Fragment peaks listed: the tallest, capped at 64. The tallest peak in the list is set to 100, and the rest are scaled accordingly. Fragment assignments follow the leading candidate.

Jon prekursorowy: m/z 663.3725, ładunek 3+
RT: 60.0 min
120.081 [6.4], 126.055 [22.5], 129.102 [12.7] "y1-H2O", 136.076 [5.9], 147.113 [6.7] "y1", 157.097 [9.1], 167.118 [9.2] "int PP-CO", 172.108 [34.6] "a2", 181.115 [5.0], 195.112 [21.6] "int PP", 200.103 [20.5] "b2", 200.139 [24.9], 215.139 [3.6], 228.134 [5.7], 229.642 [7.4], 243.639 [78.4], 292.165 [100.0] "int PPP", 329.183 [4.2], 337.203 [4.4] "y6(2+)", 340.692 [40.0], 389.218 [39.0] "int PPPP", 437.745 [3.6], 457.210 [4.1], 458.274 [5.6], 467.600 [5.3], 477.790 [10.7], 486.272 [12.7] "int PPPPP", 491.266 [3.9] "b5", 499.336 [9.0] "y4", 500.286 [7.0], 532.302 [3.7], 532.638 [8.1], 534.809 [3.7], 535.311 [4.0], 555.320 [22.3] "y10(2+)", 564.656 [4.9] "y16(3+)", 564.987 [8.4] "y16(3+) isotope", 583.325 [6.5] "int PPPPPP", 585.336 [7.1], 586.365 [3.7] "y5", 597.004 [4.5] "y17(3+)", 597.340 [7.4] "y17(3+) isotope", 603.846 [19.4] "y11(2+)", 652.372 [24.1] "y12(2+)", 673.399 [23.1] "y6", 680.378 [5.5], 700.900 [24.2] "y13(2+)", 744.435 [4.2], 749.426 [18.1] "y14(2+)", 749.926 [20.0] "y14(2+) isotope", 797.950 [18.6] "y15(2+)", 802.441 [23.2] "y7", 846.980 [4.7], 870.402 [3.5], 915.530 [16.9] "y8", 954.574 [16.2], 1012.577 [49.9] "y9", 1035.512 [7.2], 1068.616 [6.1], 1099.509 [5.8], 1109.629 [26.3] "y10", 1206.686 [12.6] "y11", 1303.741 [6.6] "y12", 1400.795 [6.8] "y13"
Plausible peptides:
- (+57.02)-AAPPPPPPPPPLESSPRVK, 0.70
- another sequence or form, 0.30
Measured neutral mass: 1987.096 Da

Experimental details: The protease used was trypsin. Peptides were fragmented with HCD and the spectra were recorded on Orbitrap Exploris 480.